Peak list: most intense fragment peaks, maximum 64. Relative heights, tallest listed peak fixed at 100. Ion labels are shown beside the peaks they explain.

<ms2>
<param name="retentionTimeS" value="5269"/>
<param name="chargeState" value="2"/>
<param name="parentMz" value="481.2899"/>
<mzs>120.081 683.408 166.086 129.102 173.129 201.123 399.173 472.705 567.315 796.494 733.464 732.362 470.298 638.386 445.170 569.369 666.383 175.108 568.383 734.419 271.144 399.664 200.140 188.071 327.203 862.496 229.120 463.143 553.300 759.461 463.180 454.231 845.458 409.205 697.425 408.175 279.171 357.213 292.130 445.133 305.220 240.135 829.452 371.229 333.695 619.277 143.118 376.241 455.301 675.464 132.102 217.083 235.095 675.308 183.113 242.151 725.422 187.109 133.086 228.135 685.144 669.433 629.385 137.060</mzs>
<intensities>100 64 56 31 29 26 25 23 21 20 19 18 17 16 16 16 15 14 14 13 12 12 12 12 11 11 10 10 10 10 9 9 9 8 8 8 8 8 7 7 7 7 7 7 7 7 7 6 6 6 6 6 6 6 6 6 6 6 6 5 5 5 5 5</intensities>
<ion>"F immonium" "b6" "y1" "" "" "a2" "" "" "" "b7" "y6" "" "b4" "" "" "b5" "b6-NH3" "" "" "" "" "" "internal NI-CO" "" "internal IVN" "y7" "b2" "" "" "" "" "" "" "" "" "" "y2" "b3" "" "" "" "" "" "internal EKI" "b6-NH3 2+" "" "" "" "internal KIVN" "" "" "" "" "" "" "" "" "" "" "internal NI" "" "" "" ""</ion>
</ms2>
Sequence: VEKIVNIF
Conf.: 0.50
Alternative assignments: VEKIVNLF (prob. 0.50)
Neutral mass: 960.565 Da

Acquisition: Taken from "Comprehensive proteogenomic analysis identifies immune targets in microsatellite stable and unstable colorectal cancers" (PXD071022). This sample is of Homo sapiens origin. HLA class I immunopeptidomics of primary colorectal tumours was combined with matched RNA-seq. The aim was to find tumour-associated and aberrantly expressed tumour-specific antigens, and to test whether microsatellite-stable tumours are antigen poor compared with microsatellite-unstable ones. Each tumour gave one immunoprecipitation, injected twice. The sample: material: primary tumor tissue (large intestine); clinical group: colorectal adenocarcinoma; extract: HLA class I peptides (W6/32 immunoprecipitation). The workflow contained no protease digestion step. The spectra were recorded on Orbitrap Ascend.